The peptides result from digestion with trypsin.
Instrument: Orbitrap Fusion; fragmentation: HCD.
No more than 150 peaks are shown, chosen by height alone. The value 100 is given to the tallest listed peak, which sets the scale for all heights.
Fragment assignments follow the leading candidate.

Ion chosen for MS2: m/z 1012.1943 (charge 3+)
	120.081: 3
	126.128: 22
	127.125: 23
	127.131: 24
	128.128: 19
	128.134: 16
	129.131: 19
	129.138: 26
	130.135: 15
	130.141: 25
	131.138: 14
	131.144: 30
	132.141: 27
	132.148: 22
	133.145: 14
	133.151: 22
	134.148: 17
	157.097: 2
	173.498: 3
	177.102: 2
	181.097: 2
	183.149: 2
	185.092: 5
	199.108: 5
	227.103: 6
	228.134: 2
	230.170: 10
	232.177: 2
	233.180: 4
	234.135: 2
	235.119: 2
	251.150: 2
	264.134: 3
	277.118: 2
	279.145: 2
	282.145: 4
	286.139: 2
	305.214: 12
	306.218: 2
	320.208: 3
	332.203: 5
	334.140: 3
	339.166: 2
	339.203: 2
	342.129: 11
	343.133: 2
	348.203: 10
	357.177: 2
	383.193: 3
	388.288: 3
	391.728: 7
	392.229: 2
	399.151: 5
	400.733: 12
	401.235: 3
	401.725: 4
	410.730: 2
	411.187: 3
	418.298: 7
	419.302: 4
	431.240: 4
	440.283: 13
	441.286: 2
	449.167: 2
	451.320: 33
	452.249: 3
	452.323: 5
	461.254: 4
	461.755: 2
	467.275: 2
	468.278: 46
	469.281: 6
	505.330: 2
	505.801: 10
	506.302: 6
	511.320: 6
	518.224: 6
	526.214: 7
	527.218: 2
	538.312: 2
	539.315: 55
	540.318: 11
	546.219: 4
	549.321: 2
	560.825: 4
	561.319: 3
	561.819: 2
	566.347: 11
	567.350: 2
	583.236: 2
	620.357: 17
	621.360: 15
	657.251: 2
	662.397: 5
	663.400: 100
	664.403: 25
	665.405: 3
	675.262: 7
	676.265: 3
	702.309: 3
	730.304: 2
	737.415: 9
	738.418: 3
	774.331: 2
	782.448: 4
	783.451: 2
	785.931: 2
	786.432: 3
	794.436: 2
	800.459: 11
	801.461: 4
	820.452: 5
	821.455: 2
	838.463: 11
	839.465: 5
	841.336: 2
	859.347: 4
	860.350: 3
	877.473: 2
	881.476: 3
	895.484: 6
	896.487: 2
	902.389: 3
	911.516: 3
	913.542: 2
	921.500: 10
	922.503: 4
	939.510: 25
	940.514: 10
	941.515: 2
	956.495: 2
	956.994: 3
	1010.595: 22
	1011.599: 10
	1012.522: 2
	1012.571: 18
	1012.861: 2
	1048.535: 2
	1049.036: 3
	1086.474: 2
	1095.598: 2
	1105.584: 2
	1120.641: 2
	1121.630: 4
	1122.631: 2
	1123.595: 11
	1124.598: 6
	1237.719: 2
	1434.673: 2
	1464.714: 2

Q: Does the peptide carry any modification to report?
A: Yes. Reportable: a TMTpro tag on the N-terminus and a TMTpro tag on K22.

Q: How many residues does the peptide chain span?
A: The peptide is 22 residues long.

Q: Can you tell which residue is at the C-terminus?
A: Lysine, i.e. K.

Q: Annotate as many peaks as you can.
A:
| m/z | ion |
|---|---|
| 451.320 | y1 +K[TMTpro] |
| 566.347 | y2 +D |
| 663.400 | y3 +P |
| 332.203 | y3^2 |
| 800.459 | y4 +H |
| 400.733 | y4^2 |
| 913.542 | y5 +L |
| 505.801 | y6^2 +P |
| 1237.719 | y8 +VQ |
| 785.931 | y11^2 +GFE |
| 956.495 | y14^2 +PED |
| 1048.535 | y16^2 +PS |
| 468.278 | b1 +[TMTpro]-Y |
| 539.315 | b2 +A |
| 737.415 | b4 +PT |
| 838.463 | b5 +T |
| 939.510 | b6 +T |
| 1123.595 | b8 +PS |
| 1464.714 | b11 +PED |
| 549.321 | y2-17 |
| 782.448 | y4-18 |
| 391.728 | y4-18^2 |
| 1120.641 | y7-18 |
| 1121.630 | y7-17 |
| 560.825 | y7-18^2 |
| 561.319 | y7-17^2 |
| 820.452 | b5-18 |
| 921.500 | b6-18 |
| 1105.584 | b8-18 |
| 440.283 | a1 |
| 511.320 | a2 |
| 911.516 | a6 |
| 1095.598 | a8 |
| 157.097 | int. PS-28 |
| 181.097 | int. PT-18 |
| 185.092 | int. PS |
| 199.108 | int. PT |
| 227.103 | int. PE |
| 228.134 | int. VQ |
| 235.119 | int. HP |
| 251.150 | int. LH |
| 264.134 | int. PSP-18 |
| 277.118 | int. FE |
| 282.145 | int. PSP |
| 286.139 | int. TPS |
| 334.140 | int. GFE |
| 339.166 | int. EVQ-18 |
| 339.203 | int. QPL |
| 342.129 | int. PED |
| 348.203 | int. PLH |
| 357.177 | int. EVQ |
| 383.193 | int. TPSP |
| 399.151 | int. PEDG |
| 411.187 | int. PSPE |
| 449.167 | int. EDGF |
| 526.214 | int. PSPED |
| 546.219 | int. PEDGF |
| 583.236 | int. PSPEDG |
| 675.262 | int. PEDGFE |
| 120.081 | immonium F |
| 305.214 | cleaved tag |
| 126.128 | reporter |
| 127.125 | reporter |
| 127.131 | reporter |
| 128.128 | reporter |
| 128.134 | reporter |
| 129.131 | reporter |
| 129.138 | reporter |
| 130.135 | reporter |
| 130.141 | reporter |
| 131.138 | reporter |
| 131.144 | reporter |
| 132.141 | reporter |
| 132.148 | reporter |
| 133.145 | reporter |
| 133.151 | reporter |
| 134.148 | reporter |
| 306.218 | cleaved tag M+1 |
| 343.133 | int. PED M+1 |
| 392.229 | y4-18^2 M+1 |
| 401.235 | y4^2 M+1 |
| 441.286 | a1 M+1 |
| 452.323 | y1 M+1 |
| 469.281 | b1 M+1 |
| 506.302 | y6^2 M+1 |
| 527.218 | int. PSPED M+1 |
| 540.318 | b2 M+1 |
| 561.819 | y7-17^2 M+1 |
| 567.350 | y2 M+1 |
| 664.403 | y3 M+1 |
| 665.405 | y3 M+2 |
| 676.265 | int. PEDGFE M+1 |
| 738.418 | b4 M+1 |
| 783.451 | y4-18 M+1 |
| 786.432 | y11^2 M+1 |
| 801.461 | y4 M+1 |
| 821.455 | b5-18 M+1 |
| 839.465 | b5 M+1 |
| 922.503 | b6-18 M+1 |
| 940.514 | b6 M+1 |
| 941.515 | b6 M+2 |
| 956.994 | y14^2 M+1 |
| 1049.036 | y16^2 M+1 |
| 1122.631 | y7-17 M+1 |
| 1124.598 | b8 M+1 |

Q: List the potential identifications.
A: [TMTpro]-YAPTTTPSPEDGFEVQPLHPDK[TMTpro]
Assignment confidence: 0.99
Not ruled out: none in contention

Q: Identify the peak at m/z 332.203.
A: At m/z 332.203: y3^2, corresponding to the last 3 residues (PDK), charge 2+.

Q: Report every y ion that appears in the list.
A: y1, y2, y3, y4, y5, y6, y8, y11, y14 and y16.

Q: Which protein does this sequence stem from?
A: Sodium- and chloride-dependent glycine transporter 1 (Slc6a9, P28572), residues 598 to 619.